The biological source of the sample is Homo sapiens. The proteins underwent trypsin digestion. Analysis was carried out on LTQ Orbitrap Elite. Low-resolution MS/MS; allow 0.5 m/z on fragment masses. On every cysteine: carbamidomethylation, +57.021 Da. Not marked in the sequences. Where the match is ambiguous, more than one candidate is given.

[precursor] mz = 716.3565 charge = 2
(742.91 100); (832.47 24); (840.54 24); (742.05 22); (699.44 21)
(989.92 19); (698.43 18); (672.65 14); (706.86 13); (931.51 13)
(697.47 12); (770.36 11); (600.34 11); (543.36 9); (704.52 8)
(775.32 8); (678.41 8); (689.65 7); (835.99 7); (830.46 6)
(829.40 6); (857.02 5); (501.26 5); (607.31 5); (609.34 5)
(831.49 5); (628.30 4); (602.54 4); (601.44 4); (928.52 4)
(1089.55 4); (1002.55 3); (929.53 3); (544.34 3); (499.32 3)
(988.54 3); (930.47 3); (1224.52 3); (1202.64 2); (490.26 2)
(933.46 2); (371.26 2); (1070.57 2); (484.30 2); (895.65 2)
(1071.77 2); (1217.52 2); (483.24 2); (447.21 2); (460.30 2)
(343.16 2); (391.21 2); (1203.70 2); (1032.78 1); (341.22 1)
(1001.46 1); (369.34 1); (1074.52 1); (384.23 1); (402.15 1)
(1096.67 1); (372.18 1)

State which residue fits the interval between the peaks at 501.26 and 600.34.
The peaks are 99.08 apart, matching valine (V) with residue mass 99.07.

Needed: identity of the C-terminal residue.
K (lysine).

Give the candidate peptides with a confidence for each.
VDQSAVGFEYQGK(+4.03)
Conf.: firm
Runners-up: none in contention

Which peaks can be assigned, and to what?
y4 499.32
y5 +E 628.30
y6 +F 775.32
y7 +G 832.47
y8 +V 931.51
y9 +A 1002.55
y10 +S 1089.55
y11^2+ +Q 609.34
b3 +VDQ 343.16
b5 +SA 501.26
b6 +V 600.34
b9 +GFE 933.46
b11 +YQ 1224.52
b5-H2O 483.24
b5-NH3 484.30
b6 13C 601.44

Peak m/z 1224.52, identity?
Identity of m/z 1224.52: b11 - the first 11 residues (VDQSAVGFEYQ), charge 1+.

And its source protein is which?
Src substrate cortactin (CTTN, Q14247), residues 132 to 144.

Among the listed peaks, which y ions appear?
y4, y5, y6, y7, y8, y9, y10 and y11.

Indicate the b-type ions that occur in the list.
b3, b5, b6, b9 and b11.